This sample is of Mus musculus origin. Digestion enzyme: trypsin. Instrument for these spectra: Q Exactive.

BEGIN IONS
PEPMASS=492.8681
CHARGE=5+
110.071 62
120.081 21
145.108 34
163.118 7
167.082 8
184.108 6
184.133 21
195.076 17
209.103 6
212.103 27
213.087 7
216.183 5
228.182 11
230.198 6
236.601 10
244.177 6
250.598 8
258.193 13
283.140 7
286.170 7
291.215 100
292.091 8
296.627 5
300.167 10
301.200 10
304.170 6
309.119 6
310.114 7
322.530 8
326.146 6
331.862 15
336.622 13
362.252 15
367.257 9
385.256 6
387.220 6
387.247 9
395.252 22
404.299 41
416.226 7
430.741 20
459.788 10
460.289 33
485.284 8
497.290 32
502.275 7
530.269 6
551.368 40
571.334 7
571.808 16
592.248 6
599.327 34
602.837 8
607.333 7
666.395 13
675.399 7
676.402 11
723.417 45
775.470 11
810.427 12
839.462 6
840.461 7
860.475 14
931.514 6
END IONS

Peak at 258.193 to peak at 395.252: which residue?
gap=137.059; residue=histidine (H); residue mass=137.059

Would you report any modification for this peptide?
Yes. To be listed: an iTRAQ 4-plex tag on the N-terminus, an iTRAQ 4-plex tag on K5 and an iTRAQ 4-plex tag on K18.

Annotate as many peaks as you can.
291.215 = y1 +K[iTRAQ4plex], 404.299 = y2 +L, 551.368 = y3 +F, 666.395 = y4 +D, 723.417 = y5 +G, 860.475 = y6 +H, 430.741 = y6(2+), 931.514 = y7 +A, 571.808 = y9(2+) +PN, 258.193 = b1 +[iTRAQ4plex]-L, 395.252 = b2 +H, 607.333 = b4 +PD, 304.170 = b4(2+), 497.290 = b6(2+) +K[iTRAQ4plex]N, 331.862 = b6(3+), 602.837 = b8(2+) +PN, 230.198 = a1, 367.257 = a2, 184.108 = int NP-CO, 209.103 = int AH, 212.103 = int NP, 213.087 = int PD, 283.140 = int PNA, 310.114 = int HGD, 326.146 = int NPN, 387.247 = int K[iTRAQ4plex]N, 485.284 = int PDK[iTRAQ4plex], 502.275 = int DK[iTRAQ4plex]N, 592.248 = int PNAHGD, 599.327 = int PDK[iTRAQ4plex]N, 810.427 = int PDK[iTRAQ4plex]NPN, 110.071 = immonium H, 120.081 = immonium F, 145.108 = cleaved tag

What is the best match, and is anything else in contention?
[iTRAQ4plex]-LHPDK[iTRAQ4plex]NPNNPNAHGDFLK[iTRAQ4plex]
How sure: 99%
Next best: none in contention